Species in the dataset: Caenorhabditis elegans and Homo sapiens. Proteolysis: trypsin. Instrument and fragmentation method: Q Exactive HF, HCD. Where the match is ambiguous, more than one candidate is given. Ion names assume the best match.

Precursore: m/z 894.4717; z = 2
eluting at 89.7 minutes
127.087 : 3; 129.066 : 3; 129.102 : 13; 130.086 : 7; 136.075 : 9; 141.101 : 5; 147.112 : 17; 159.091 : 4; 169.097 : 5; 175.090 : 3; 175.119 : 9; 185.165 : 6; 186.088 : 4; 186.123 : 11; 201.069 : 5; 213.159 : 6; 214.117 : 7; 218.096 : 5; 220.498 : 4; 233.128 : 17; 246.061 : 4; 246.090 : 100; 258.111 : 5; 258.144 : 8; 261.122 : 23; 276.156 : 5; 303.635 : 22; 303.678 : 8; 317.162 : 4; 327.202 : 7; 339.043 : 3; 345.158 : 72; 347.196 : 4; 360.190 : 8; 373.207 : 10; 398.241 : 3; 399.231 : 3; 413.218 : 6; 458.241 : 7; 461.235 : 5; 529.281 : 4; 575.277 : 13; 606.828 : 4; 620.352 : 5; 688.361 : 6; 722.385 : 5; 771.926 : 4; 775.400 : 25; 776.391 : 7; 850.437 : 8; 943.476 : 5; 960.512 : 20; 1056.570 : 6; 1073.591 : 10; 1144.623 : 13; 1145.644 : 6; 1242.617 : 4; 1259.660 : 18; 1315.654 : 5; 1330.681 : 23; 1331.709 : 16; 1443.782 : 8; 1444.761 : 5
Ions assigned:
m/z 129.102: y1-H2O
m/z 130.086: y1-NH3
m/z 147.112: y1
m/z 185.165: internal VL-CO
m/z 186.088: internal NA
m/z 186.123: internal NV-CO
m/z 213.159: internal VL
m/z 214.117: internal NV
m/z 218.096: a2
m/z 246.090: b2
m/z 258.144: y2-H2O
m/z 276.156: y2
m/z 317.162: a3
m/z 327.202: internal NVL
m/z 345.158: b3
m/z 347.196: y3
m/z 398.241: internal NVLA
m/z 458.241: b4
m/z 461.235: y4
m/z 529.281: b5
m/z 575.277: y5
m/z 688.361: y6
m/z 722.385: y13++
m/z 771.926: y14++
m/z 775.400: y7
m/z 943.476: y8-NH3
m/z 960.512: y8
m/z 1056.570: y9-NH3
m/z 1073.591: y9
m/z 1144.623: y10
m/z 1242.617: y11-NH3
m/z 1259.660: y11
m/z 1330.681: y12
m/z 1443.782: y13
Sequences that fit: {"MNVLADALK[+57.0215]SINNAEK": "very likely, 90%"}
PTMs: carbamidomethylation on K9
Theoretical neutral mass: 1786.9247 Da
Backbone bonds with an ion: 14 of 15
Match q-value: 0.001
Protein match: Small ribosomal subunit protein uS8 (RPS15A, P62244)
Position in protein: 4-19
Order taken from the database: M1-N2